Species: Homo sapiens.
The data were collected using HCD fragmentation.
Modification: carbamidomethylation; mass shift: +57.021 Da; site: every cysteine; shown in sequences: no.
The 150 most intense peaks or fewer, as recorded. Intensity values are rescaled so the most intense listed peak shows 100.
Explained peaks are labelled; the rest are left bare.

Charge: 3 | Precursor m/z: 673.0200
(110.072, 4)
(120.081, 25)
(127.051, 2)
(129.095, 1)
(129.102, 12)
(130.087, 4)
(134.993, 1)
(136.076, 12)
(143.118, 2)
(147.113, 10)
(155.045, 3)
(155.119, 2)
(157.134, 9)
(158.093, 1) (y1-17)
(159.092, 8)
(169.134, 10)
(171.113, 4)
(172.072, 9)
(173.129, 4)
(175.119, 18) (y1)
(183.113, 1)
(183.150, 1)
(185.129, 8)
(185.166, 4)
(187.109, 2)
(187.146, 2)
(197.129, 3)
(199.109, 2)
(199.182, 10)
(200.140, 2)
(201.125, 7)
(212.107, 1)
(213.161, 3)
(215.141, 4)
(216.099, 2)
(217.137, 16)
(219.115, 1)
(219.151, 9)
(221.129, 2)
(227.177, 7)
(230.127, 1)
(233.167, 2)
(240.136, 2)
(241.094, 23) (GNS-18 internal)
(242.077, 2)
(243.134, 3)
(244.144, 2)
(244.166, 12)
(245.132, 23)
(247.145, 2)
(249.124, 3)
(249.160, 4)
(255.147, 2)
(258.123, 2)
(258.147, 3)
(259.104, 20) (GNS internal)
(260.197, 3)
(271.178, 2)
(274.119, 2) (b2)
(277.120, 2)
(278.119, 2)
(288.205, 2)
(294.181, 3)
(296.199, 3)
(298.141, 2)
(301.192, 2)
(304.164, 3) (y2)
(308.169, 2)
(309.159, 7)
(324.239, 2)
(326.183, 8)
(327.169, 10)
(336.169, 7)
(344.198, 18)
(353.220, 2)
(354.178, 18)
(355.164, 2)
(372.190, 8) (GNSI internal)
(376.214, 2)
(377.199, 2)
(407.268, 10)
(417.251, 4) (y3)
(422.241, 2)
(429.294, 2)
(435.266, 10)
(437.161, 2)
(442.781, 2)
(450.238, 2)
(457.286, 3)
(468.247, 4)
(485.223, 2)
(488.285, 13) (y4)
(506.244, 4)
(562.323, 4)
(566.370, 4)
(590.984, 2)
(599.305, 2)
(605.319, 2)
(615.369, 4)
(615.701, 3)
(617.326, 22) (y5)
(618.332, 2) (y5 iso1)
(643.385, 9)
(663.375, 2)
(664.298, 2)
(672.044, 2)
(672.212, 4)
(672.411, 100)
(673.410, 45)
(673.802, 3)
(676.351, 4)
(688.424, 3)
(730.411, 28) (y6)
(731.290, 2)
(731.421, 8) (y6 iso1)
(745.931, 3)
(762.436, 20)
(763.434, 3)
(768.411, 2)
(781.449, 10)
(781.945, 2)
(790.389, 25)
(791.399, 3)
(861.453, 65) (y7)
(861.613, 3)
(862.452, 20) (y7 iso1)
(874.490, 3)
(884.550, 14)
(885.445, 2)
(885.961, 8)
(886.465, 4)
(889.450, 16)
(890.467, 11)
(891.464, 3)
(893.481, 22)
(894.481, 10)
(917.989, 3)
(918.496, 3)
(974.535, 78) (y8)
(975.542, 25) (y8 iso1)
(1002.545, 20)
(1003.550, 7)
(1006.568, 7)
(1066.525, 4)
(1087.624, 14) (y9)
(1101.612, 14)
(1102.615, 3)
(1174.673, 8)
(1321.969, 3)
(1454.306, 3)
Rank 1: [Carbamyl]-MVEIRGNSIIMLEALER (90%)
Modified residues: carbamylation on the N-terminus; Molecular formula: C85H149N25O27S2; Calculated monoisotopic mass: 2016.0496 Da; Matched intensity: 30%; Protein's organism: Homo sapiens; Measured neutral mass: 2016.038 Da; Residues the ladder does not order: M1-V2, E3-S8